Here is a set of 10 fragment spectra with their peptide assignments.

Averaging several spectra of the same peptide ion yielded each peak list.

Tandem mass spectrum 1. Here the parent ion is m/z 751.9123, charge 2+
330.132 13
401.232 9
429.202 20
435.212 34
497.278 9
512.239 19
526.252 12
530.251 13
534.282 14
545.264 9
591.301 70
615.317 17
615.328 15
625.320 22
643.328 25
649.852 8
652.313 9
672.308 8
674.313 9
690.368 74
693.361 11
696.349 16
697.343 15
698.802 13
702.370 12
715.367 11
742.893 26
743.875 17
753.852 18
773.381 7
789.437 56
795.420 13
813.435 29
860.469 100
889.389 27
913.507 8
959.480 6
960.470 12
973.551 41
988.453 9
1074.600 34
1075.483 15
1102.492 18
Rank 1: VSGGQTLAVVGVSGSGK
Probability: 99%
Monoisotopic mass: 1501.8100 Da
Labelled peaks: 435.212 y5 | 534.282 y6 | 591.301 y7 | 690.368 y8 | 789.437 y9 | 860.469 y10 | 973.551 y11 | 1074.600 y12 | 702.370 y16^2 | 429.202 b5 | 530.251 b6 | 643.328 b7 | 813.435 b9 | 649.852 y15-18^2 | 693.361 y16-18^2 | 512.239 b6-18 | 625.320 b7-18 | 696.349 b8-18 | 697.343 b8-17 | 795.420 b9-18 | 615.328 a7 | 742.893 parent-18^2 | 330.132 internal SGGQ

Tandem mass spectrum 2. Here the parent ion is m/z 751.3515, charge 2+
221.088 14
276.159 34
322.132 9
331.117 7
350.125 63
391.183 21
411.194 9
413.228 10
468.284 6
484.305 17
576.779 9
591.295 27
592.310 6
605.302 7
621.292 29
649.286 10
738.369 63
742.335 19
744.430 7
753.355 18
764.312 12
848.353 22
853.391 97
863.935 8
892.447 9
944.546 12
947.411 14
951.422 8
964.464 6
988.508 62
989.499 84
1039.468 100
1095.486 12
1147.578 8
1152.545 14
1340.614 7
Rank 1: YGELWDFTVN[Deamidated]TR
Probability: 99%
Monoisotopic mass: 1500.6885 Da
Labelled peaks: 276.159 y2 | 391.183 y3 | 591.295 y5 | 738.369 y6 | 853.391 y7 | 1039.468 y8 | 1152.545 y9 | 576.779 y9^2 | 221.088 b2 | 350.125 b3 | 649.286 b5 | 764.312 b6 | 322.132 a3 | 621.292 a5 | 742.335 parent-18^2

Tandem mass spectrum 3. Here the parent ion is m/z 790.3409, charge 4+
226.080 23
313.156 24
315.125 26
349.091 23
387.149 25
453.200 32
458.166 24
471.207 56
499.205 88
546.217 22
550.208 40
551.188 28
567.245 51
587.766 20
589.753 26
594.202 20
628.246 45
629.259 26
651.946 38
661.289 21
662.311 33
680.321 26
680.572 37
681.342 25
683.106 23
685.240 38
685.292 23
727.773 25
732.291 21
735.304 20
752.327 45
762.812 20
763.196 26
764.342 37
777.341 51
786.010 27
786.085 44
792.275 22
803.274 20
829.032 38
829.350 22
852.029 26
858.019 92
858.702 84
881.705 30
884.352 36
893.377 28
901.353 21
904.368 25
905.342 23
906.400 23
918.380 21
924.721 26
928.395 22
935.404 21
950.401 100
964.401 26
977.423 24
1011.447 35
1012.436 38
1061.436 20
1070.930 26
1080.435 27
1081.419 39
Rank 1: VGDDEASETSQSPGHPSTVEENQDHQYSK
Probability: 90%
Monoisotopic mass: 3157.3344 Da
Labelled peaks: 662.311 y5 | 777.341 y6 | 453.200 y7^2 | 928.395 y16^2 | 752.327 y20^3 | 786.010 y21^3 | 829.032 y22^3 | 858.019 y23^3 | 881.705 y24^3 | 924.721 y25^3 | 387.149 b4 | 803.274 b8 | 1011.447 y18-18^2 | 1061.436 b21-18^2 | 786.085 parent-17^4

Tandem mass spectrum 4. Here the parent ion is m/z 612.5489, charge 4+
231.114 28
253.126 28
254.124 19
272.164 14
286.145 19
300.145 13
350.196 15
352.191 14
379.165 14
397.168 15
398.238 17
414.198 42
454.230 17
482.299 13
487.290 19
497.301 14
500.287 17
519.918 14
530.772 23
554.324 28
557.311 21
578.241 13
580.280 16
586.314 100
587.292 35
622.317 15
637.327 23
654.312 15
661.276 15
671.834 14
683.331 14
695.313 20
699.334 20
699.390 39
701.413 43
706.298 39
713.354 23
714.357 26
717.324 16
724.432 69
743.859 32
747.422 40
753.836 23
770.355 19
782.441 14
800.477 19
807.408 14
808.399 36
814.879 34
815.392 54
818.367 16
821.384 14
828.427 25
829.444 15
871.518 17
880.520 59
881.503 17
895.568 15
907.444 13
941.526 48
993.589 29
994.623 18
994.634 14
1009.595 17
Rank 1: VEYGDAAIAADQAGAHVISHAFPH
Probability: 90%
Monoisotopic mass: 2446.1666 Da
Labelled peaks: 253.126 y2 | 695.313 y6 | 808.399 y7 | 907.444 y8 | 454.230 y8^2 | 622.317 y12^2 | 743.859 y14^2 | 519.918 y15^3 | 814.879 y16^2 | 706.298 b7 | 683.331 b21^3 | 770.355 y15-18^2 | 815.392 y16^2 isotope

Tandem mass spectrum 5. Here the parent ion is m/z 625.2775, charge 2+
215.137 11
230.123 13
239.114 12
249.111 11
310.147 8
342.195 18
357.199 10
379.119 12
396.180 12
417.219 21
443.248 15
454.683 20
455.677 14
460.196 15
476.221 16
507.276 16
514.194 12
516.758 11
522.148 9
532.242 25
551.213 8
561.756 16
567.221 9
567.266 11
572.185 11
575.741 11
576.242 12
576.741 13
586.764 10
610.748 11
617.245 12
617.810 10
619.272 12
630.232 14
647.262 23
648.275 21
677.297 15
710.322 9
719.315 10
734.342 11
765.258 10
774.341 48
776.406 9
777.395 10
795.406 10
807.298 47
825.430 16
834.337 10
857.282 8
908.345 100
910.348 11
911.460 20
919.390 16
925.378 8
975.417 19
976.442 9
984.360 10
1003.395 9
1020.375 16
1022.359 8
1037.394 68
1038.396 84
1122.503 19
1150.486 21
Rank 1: VLETC[Carbamidomethyl]DDQNR
Probability: 99%
Monoisotopic mass: 1248.5405 Da
Labelled peaks: 417.219 y3 | 532.242 y4 | 647.262 y5 | 807.298 y6 | 908.345 y7 | 454.683 y7^2 | 1037.394 y8 | 1150.486 y9 | 575.741 y9^2 | 342.195 b3 | 443.248 b4 | 630.232 y5-17 | 1020.375 y8-17 | 567.221 y9-17^2 | 576.242 y9^2 isotope | 576.741 y9^2 2nd isotope | 1038.396 y8 isotope

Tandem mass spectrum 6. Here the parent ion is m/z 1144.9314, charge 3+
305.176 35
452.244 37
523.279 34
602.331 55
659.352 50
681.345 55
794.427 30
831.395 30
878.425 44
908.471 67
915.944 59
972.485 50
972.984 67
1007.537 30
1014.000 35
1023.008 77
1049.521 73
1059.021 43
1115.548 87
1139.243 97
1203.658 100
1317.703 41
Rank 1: VELQYLHDYAGVNASIGLTANPVVNLSAAFGTK
Probability: 90%
Monoisotopic mass: 3431.7725 Da
Labelled peaks: 305.176 y3 | 452.244 y4 | 523.279 y5 | 681.345 y7 | 794.427 y8 | 908.471 y9 | 1007.537 y10 | 1203.658 y12 | 602.331 y12^2 | 1317.703 y13 | 659.352 y13^2 | 915.944 b17^2 | 972.485 b18^2 | 1023.008 b19^2 | 1115.548 b21^2 | 878.425 b16-18^2 | 1014.000 b19-18^2 | 1049.521 b20-18^2 | 1139.243 parent-17^3 | 972.984 b18^2 isotope

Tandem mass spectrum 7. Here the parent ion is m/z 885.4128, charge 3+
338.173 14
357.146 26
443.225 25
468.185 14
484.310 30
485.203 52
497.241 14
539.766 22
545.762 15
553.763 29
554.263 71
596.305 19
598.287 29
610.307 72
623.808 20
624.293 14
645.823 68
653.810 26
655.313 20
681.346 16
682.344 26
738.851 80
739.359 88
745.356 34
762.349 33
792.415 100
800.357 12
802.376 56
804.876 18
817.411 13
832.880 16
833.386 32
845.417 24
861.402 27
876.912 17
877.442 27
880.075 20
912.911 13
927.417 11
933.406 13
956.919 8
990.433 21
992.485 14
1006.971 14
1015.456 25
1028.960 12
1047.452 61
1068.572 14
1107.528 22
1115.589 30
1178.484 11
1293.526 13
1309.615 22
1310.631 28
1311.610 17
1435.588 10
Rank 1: VTHGVDHVFNLAADMGGMGFIQSNH
Probability: 99%
Monoisotopic mass: 2653.2166 Da
Labelled peaks: 357.146 y3 | 485.203 y4 | 598.287 y5 | 745.356 y6 | 802.376 y7 | 933.406 y8 | 990.433 y9 | 1047.452 y10 | 1178.484 y11 | 1293.526 y12 | 1435.588 y14 | 338.173 b3 | 845.417 b8 | 992.485 b9 | 553.763 b10^2 | 610.307 b11^2 | 645.823 b12^2 | 681.346 b13^2 | 738.851 b14^2 | 832.880 b16^2 | 861.402 b17^2 | 1028.960 b20^2 | 468.185 y4-17 | 817.411 a8 | 443.225 internal IQSN | 739.359 b14^2 isotope | 833.386 b16^2 isotope

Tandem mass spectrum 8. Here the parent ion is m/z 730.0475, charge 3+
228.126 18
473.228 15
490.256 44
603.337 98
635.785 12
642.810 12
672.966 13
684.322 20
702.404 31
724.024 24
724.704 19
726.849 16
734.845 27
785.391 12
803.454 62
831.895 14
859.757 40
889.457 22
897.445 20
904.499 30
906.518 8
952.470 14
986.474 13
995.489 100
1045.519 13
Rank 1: VVSGALSHISDSMTTVLLSDR
Probability: 90%
Monoisotopic mass: 2187.1205 Da
Labelled peaks: 490.256 y4 | 603.337 y5 | 702.404 y6 | 803.454 y7 | 904.499 y8 | 995.489 y19^2 | 642.810 b13^2 | 473.228 y4-17 | 986.474 y19-18^2 | 684.322 b14-18^2 | 734.845 b15-18^2

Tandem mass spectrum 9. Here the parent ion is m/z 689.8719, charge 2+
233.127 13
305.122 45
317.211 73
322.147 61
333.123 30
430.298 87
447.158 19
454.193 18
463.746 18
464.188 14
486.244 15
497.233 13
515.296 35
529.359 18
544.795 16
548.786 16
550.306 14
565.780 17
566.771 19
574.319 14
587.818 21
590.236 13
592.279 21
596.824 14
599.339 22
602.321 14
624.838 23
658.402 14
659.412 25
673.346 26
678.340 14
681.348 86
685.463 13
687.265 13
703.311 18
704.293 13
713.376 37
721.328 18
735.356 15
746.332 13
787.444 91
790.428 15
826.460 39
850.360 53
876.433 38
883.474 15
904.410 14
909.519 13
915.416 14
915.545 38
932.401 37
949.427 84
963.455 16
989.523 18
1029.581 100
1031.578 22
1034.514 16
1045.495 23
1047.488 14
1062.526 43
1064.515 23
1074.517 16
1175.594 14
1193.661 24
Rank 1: WYNKEEVILGK
Probability: 99%
Monoisotopic mass: 1377.7293 Da
Labelled peaks: 317.211 y3 | 430.298 y4 | 529.359 y5 | 658.402 y6 | 787.444 y7 | 915.545 y8 | 1029.581 y9 | 515.296 y9^2 | 596.824 y10^2 | 464.188 b3 | 592.279 b4 | 721.328 b5 | 850.360 b6 | 949.427 b7 | 1062.526 b8 | 1175.594 b9 | 587.818 y10-18^2 | 447.158 b3-17 | 703.311 b5-18 | 704.293 b5-17 | 932.401 b7-17 | 1045.495 b8-17 | 322.147 a2 | 1034.514 a8 | 681.348 parent-17^2 | 486.244 internal KEEV

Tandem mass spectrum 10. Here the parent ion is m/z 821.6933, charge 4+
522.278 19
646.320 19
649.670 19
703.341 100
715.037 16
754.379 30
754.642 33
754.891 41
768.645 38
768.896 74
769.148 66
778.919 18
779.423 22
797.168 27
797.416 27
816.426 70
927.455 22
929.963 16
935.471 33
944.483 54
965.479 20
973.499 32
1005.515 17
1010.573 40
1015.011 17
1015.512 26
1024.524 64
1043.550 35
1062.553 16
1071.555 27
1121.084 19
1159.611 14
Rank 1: VLGPLGADDKPFKPYEPVFAVVQIGSHQFK
Probability: 90%
Monoisotopic mass: 3282.7441 Da
Labelled peaks: 646.320 y5 | 703.341 y6 | 816.426 y7 | 944.483 y8 | 1043.550 y9 | 522.278 y9^2 | 778.919 y14^2 | 973.499 y17^2 | 1159.611 y20^2 | 935.471 y25^3 | 1005.515 y27^3 | 754.379 y27^4 | 1024.524 y28^3 | 768.645 y28^4 | 1071.555 b20^2 | 1121.084 b21^2 | 927.455 y8-17 | 1062.553 b20-18^2 | 754.642 y27^4 isotope | 754.891 y27^4 2nd isotope | 768.896 y28^4 isotope | 769.148 y28^4 2nd isotope | 779.423 y14^2 isotope

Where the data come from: The origin of the sample is Zea mays. Dissociation method: CID.